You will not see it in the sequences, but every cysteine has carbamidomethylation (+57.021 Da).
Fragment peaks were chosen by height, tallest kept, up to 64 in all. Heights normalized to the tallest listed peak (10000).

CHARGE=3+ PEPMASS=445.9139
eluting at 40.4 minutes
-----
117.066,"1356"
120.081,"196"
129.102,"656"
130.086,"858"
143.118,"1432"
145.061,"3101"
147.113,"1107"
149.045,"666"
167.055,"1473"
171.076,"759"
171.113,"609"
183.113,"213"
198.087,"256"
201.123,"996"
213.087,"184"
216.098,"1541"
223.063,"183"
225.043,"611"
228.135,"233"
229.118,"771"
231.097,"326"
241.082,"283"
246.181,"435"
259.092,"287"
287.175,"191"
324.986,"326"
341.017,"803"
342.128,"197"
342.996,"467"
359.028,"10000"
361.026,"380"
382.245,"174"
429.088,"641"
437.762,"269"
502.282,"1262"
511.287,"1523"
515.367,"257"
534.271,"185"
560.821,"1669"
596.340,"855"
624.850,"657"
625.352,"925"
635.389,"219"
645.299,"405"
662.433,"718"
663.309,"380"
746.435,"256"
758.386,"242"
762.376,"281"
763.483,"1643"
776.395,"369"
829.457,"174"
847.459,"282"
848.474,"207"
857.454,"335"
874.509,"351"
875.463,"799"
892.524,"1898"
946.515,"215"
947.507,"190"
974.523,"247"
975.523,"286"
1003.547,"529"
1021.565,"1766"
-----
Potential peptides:
#1 SGAVEETFRIVK, 99%
Mods: none
Chemical formula: C59H98N16O19
Theoretical neutral mass: 1334.7194 Da
Intensity explained: 57%
Cleavages seen: 10 of 11
Measured neutral mass: 1334.720 Da
Labelled peaks: a2 = 117.066, imm(F) = 120.081, y1-H2O = 129.102, y1-NH3 = 130.086, internal AV-CO = 143.118, b2 = 145.061, y1 = 147.113, internal AV = 171.113, b3-H2O = 198.087, internal VE-CO = 201.123, internal ET-H2O = 213.087, b3 = 216.098, internal GAV = 228.135, internal VE = 229.118, internal ET = 231.097, internal EE-H2O = 241.082, y2 = 246.181, internal EE = 259.092, y6^2 = 382.245, y7-H2O^2 = 437.762, y8-H2O^2 = 502.282, y8^2 = 511.287, y4 = 515.367, y9^2 = 560.821, y10^2 = 596.340, y11^2 = 624.850, y11^2 iso1 = 625.352, y5 = 662.433, y6 = 763.483, y7-H2O = 874.509, y7 = 892.524, y8-H2O = 1003.547, y8 = 1021.565

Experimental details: Organism of origin: Homo sapiens. Protease: trypsin. The experiment used HCD for fragmentation.